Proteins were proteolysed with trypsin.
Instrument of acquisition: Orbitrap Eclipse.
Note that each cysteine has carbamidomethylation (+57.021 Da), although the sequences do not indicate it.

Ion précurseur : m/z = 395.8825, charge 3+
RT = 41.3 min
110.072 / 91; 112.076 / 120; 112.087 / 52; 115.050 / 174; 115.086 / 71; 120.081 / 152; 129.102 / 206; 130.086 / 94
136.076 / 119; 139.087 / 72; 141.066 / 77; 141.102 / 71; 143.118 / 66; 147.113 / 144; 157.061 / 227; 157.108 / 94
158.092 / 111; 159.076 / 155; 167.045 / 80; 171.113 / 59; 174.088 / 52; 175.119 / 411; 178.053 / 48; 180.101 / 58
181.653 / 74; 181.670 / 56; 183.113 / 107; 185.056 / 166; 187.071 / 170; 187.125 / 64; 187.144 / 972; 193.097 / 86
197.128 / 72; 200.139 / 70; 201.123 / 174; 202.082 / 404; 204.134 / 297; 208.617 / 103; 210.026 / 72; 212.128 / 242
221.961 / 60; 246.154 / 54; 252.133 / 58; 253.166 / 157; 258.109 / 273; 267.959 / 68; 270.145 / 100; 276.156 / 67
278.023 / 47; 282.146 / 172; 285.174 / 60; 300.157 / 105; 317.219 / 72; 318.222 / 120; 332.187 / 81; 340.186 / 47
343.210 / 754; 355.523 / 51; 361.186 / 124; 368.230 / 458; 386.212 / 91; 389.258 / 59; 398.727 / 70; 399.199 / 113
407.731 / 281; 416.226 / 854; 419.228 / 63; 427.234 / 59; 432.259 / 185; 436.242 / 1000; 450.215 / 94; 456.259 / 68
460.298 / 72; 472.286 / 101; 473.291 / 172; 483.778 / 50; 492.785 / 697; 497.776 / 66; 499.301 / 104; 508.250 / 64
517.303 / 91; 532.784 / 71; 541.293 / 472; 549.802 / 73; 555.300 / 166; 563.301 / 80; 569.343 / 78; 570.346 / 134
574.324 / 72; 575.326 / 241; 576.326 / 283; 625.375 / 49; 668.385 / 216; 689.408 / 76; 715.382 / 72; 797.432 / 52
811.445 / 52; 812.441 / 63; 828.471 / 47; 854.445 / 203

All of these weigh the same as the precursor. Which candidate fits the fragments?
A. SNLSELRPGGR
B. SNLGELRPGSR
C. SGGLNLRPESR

Option B.

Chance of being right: 0.99
Peaks accounted for: 175.119: y1, 416.226: y4, 208.617: y4++, 343.210: y6++, 407.731: y7++, 436.242: y8++, 492.785: y9++, 549.802: y10++, 202.082: b2, 157.108: y1-H2O, 158.092: y1-NH3, 399.199: y4-NH3, 555.300: y5-NH3, 668.385: y6-NH3, 797.432: y7-NH3, 398.727: y7-H2O++, 854.445: y8-NH3, 427.234: y8-H2O++, 483.778: y9-H2O++, 541.293: y10-NH3++, 185.056: b2-NH3, 174.088: a2, 143.118: internal LG-CO, 159.076: internal GE-CO, 171.113: internal LG, 187.071: internal GE, 282.146: internal LGE-H2O, 300.157: internal LGE, 456.259: internal GELR, 112.087: imm(R-NH3)